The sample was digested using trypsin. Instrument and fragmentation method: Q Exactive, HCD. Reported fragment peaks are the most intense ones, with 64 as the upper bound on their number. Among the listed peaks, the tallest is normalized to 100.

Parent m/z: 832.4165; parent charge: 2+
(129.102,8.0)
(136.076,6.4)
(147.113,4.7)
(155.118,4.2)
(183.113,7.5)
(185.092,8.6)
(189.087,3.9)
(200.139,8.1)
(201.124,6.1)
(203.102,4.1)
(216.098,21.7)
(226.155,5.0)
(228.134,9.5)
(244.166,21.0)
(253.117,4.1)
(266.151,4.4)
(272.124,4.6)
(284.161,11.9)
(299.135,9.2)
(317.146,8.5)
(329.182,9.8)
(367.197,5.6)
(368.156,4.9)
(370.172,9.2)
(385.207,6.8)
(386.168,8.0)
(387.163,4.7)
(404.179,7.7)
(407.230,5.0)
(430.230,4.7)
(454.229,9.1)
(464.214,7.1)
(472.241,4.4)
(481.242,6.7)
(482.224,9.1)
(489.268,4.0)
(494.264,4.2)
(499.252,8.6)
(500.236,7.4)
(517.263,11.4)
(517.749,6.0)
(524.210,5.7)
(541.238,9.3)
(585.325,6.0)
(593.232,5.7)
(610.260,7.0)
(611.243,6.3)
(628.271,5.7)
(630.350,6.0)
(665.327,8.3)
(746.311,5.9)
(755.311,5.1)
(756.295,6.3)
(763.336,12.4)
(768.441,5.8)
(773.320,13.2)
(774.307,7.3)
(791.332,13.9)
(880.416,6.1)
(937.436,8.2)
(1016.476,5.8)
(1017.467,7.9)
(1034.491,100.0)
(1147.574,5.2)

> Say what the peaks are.
129.102: y1-H2O | 136.076: Imm-Y | 147.113: y1 | 183.113: b2-H2O | 185.092: int TT-H2O | 189.087: int ST | 200.139: int NI-CO | 201.124: b2 | 203.102: int TT | 216.098: int TN | 226.155: y2-H2O | 228.134: int NI | 244.166: y2 | 284.161: b3-H2O | 299.135: int TTN-H2O | 317.146: int TTN | 329.182: int TNI | 370.172: int PGSQ | 385.207: b4-H2O | 387.163: int SQGN | 404.179: int STTN | 407.230: y3 | 430.230: int TTNI | 489.268: a5 | 494.264: y4 | 499.252: b5-H2O | 500.236: b5-NH3 | 517.263: b5 | 517.749: y10^2 | 541.238: int PGSQGN | 630.350: b6 | 665.327: y6 | 880.416: y8 | 937.436: y9 | 1016.476: y10-H2O | 1017.467: y10-NH3 | 1034.491: y10 | 1147.574: y11

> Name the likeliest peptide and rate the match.
LSTTNIPGSQGNSYPK
Confidence: confident
Also possible: none found

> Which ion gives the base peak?
The identity of the m/z 1034.491 peak is y10: the last 10 residues (PGSQGNSYPK), charge 1+.

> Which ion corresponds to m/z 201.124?
That's b2 at m/z 201.124, in other words the first 2 residues (LS), charge 1+.

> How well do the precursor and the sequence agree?
Compared with the calculated m/z (832.4179), the error amounts to -1.7 ppm.